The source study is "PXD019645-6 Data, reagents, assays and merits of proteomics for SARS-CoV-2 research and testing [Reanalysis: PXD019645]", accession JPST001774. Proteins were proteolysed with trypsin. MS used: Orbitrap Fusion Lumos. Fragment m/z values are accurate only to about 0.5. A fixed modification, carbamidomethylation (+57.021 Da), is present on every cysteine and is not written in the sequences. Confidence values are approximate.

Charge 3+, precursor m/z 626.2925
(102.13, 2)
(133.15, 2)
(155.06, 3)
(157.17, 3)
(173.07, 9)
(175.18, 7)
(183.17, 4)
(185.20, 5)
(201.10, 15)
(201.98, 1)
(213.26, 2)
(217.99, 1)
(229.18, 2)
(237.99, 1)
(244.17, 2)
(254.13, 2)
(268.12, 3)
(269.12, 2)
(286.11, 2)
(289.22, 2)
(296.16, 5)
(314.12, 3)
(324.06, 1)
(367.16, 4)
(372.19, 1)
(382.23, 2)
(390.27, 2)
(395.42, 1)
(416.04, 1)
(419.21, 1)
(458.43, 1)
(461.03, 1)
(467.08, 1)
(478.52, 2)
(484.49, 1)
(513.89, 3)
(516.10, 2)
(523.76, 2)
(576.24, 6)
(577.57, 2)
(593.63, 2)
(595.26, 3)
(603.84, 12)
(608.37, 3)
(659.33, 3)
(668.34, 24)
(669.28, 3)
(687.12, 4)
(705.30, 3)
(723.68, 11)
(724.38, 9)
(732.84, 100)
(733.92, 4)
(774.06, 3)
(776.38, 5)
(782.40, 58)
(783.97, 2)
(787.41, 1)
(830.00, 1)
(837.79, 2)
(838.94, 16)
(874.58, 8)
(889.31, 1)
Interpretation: EALVEECNRAECLQR
P(correct): 50%
Also possible: EALVEECNRAECIQR, probability 50%
Mass alone cannot separate the I and L versions.
Measured neutral mass: 1875.856 Da
Peak labels (best match):
y_1	175.18
y_4	576.24
y_5	705.30
y_6	776.38
y_9²⁺	603.84
y_10²⁺	668.34
y_11²⁺	732.84
y_12²⁺	782.40
y_13²⁺	838.94
y_14²⁺	874.58
b_2	201.10
b_3	314.12
y_1-H2O	157.17
y_10-H2O²⁺	659.33
y_11-H2O²⁺	723.68
b_3-H2O	296.16
a_1	102.13
a_2	173.07